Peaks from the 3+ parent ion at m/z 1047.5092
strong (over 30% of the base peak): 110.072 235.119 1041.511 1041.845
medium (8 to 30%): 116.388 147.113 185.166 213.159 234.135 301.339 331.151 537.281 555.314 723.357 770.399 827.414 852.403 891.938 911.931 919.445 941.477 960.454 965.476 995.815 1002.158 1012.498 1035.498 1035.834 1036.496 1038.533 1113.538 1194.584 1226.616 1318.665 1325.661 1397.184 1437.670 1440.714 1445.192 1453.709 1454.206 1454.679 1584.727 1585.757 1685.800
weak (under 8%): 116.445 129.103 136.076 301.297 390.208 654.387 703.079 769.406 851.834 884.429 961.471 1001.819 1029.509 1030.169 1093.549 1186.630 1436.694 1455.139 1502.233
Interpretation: HPNGTQETILLNHTFNETQIEWFRAGS (almost certain, 99%)
Molecular formula: C139H206N40O44
Calculated mass: 3139.5112 Da
Mass error: -1.7 ppm
Bonds covered: 14 of 26
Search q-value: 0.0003
Source protein: Aconitate hydratase, mitochondrial (Aco2, Q99KI0)
Residues: 744-770
Protein's organism: Mus musculus
Specificity: one end was not made by the enzyme
Order taken from the database: N3-N12, N16-E17, A25-S27
Fragment matches: {"390.208": "y4", "537.281": "y5", "723.357": "y6", "852.403": "y7", "965.476": "y8", "1093.549": "y9", "1194.584": "y10", "1437.670": "y12", "1584.727": "y13", "1685.800": "y14", "911.931": "y15++", "1453.709": "y25++", "1502.233": "y26++", "1001.819": "y26+++", "235.119": "b2", "1318.665": "b12", "1454.206": "b24++", "331.151": "b3-H2O", "960.454": "b9-H2O", "1186.630": "b11-H2O", "1445.192": "b24-H2O++", "1041.511": "prec-H2O+++", "1041.845": "prec-NH3+++", "110.072": "immonium H", "1002.158": "y26+++ 13C"}

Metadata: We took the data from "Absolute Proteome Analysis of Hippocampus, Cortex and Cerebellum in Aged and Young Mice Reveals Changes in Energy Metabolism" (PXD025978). This one is from Mus musculus. The protease used was trypsin. The peptide ions were fragmented by HCD; the mass spectrometer was Q Exactive HF.